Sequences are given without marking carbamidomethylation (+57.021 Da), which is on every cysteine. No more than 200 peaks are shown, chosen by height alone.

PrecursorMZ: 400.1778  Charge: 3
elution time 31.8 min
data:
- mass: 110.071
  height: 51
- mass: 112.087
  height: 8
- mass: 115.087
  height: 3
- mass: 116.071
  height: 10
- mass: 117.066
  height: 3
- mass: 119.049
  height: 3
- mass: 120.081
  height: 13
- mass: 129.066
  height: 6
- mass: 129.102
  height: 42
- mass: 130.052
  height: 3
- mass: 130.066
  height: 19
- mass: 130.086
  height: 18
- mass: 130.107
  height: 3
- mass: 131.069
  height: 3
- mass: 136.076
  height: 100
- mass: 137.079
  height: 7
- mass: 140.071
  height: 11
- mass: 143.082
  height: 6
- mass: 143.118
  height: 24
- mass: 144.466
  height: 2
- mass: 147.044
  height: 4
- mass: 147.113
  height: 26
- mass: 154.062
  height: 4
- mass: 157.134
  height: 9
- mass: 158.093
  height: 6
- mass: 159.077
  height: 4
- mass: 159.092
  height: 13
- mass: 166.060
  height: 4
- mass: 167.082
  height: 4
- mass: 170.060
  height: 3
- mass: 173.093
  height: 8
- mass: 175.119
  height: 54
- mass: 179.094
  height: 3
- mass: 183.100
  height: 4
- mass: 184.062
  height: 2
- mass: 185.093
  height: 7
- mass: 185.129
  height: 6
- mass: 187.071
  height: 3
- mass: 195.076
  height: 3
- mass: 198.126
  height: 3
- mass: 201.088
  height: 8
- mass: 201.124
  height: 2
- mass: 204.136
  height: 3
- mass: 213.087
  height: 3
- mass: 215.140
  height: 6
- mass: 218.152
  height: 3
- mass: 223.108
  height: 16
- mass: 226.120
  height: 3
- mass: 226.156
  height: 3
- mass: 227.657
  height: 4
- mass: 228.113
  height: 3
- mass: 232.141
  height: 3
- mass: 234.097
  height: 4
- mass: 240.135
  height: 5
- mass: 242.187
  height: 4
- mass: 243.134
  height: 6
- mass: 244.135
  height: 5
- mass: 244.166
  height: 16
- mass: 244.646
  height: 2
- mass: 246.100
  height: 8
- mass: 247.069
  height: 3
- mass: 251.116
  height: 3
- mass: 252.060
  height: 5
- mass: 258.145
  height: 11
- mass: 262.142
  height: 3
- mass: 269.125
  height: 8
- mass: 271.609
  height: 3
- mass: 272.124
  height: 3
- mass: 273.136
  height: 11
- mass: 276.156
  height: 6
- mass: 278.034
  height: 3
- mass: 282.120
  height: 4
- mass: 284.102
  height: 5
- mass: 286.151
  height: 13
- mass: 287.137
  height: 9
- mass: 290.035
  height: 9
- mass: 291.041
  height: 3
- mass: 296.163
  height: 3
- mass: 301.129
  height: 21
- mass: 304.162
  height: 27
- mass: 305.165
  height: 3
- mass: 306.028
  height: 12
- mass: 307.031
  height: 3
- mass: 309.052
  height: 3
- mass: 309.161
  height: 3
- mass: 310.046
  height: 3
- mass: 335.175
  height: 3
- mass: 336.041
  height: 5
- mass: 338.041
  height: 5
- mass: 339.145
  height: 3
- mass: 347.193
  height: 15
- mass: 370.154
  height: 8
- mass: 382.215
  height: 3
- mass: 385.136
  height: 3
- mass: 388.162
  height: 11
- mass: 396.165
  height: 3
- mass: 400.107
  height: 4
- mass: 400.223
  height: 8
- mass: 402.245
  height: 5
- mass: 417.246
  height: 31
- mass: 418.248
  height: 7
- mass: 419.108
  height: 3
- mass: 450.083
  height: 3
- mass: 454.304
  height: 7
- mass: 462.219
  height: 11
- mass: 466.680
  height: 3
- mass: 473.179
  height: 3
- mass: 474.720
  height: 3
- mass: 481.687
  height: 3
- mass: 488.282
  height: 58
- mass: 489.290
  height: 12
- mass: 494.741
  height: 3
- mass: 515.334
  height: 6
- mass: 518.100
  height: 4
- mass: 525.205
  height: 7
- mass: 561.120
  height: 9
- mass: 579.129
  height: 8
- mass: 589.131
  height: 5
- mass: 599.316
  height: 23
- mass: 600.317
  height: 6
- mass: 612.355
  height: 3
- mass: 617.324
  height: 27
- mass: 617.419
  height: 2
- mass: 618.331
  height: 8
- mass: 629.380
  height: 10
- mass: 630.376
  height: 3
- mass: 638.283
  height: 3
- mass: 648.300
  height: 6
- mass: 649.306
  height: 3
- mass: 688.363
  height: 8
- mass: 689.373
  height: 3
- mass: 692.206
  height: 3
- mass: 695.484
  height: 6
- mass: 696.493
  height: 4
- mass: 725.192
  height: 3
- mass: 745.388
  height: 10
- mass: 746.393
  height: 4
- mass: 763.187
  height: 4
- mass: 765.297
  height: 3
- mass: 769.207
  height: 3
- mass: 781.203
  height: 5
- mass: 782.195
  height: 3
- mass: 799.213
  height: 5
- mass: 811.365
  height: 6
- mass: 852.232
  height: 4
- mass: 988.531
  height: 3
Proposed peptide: SYHYWDAEK (confidence 99%)
Mods: none; Calculated monoisotopic mass: 1197.5091 Da; Matched intensity: 29%; Backbone bonds with an ion: 7 of 8; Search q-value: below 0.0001; Measured neutral mass: 1197.512 Da; Order taken from the database: S1-Y2
Assigned peaks:
m/z 110.071: immonium H
m/z 129.102: y1-H2O
m/z 130.086: y1-NH3
m/z 136.076: immonium Y
m/z 137.079: immonium Y M+1
m/z 147.113: y1
m/z 159.092: immonium W
m/z 223.108: a2
m/z 258.145: y2-H2O
m/z 276.156: y2
m/z 347.193: y3
m/z 370.154: b3-H2O
m/z 388.162: b3
m/z 462.219: y4
m/z 474.720: y7^2+
m/z 648.300: y5
m/z 649.306: y5 M+1
m/z 811.365: y6

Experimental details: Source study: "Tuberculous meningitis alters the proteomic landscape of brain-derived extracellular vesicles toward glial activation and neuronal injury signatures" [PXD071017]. Origin (species): Oryctolagus cuniculus. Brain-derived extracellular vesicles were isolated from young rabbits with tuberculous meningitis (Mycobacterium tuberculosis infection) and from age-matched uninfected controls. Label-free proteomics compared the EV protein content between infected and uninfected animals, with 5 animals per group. Digestion of the proteins employed trypsin. Instrument for these spectra: Orbitrap Exploris 240.